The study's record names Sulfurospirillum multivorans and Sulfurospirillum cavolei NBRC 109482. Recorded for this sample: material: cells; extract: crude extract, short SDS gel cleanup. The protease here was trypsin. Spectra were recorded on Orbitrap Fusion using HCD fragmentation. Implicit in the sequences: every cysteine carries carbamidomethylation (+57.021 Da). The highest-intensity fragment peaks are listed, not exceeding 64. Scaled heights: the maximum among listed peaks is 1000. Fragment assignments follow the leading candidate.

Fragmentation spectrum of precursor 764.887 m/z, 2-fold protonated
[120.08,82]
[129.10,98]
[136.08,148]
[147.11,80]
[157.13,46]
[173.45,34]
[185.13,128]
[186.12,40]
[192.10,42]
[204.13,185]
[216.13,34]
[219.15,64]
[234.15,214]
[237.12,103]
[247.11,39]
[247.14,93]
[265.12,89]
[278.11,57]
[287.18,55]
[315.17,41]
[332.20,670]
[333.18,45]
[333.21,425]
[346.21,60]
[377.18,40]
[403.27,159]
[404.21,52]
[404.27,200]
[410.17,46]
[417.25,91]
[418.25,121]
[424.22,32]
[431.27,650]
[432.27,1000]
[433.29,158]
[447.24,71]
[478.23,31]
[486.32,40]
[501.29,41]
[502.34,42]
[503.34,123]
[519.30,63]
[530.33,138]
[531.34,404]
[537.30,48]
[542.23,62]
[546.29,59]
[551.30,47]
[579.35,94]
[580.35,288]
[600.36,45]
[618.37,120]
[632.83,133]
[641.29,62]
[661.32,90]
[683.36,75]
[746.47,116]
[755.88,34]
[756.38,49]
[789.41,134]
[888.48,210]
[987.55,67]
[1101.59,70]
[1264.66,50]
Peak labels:
- 129.10: y1-H2O
- 136.08: immonium Y
- 147.11: y1
- 186.12: y2-H2O
- 204.13: y2
- 237.12: a2
- 247.11: b2-H2O
- 265.12: b2
- 315.17: y3-H2O
- 333.18: y3
- 377.18: YNV internal
- 404.21: y4
- 410.17: b3-H2O
- 478.23: TYNV internal
- 542.23: b4
- 546.29: y6
- 551.30: y11++
- 632.83: y12++
- 641.29: b5
- 661.32: y7
- 683.36: y13++
- 755.88: p-H2O++
- 756.38: p-H2O++ isotope
- 789.41: y8
- 888.48: y9
- 987.55: y10
- 1101.59: y11
- 1264.66: y12
Likeliest peptide: YTYNVVKDAAAEGK
Reliability: confident
Bond coverage: 12 of 13
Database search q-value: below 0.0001
Protein match: Small ribosomal subunit protein uS2 (rpsB, A0AA86AL40)
Location: 50-63
Precursor neutral mass: 1527.759 Da